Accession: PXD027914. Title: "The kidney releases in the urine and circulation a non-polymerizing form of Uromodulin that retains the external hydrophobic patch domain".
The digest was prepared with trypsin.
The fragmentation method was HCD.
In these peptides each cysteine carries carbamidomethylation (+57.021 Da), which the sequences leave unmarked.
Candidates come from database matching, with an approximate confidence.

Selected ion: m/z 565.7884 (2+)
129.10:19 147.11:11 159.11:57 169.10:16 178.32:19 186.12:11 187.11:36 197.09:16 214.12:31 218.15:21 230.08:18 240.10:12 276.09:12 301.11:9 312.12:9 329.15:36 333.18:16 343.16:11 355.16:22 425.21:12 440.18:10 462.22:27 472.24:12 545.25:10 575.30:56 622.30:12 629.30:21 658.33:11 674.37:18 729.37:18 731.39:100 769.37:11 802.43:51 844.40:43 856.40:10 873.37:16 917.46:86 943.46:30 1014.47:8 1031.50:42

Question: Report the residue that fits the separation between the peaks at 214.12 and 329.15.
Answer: A difference of 115.03 is observed; it matches aspartate (D), residue mass 115.03.

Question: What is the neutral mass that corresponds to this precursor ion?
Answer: Subtract 1.00728 from the m/z and multiply the result by 2: 1129.562 Da.

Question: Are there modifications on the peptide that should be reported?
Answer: No modification to report.

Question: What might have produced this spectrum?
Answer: VNDAGVIEDAK (prob. 0.99)

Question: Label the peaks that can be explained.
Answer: 129.10 -> y(1)-H2O, 147.11 -> y(1), 186.12 -> a(2), 197.09 -> b(2)-NH3, 214.12 -> b(2), 218.15 -> y(2), 230.08 -> ND internal, 301.11 -> NDA internal, 312.12 -> b(3)-NH3, 329.15 -> b(3), 333.18 -> y(3), 343.16 -> DAGV internal, 440.18 -> b(5)-NH3, 462.22 -> y(4), 575.30 -> y(5), 674.37 -> y(6), 731.39 -> y(7), 802.43 -> y(8), 917.46 -> y(9), 1014.47 -> y(10)-NH3, 1031.50 -> y(10)

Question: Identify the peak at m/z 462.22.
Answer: m/z 462.22 corresponds to y(4), i.e. the last 4 residues (EDAK), charge 1+.

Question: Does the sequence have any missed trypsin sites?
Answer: Missed cleavages: none.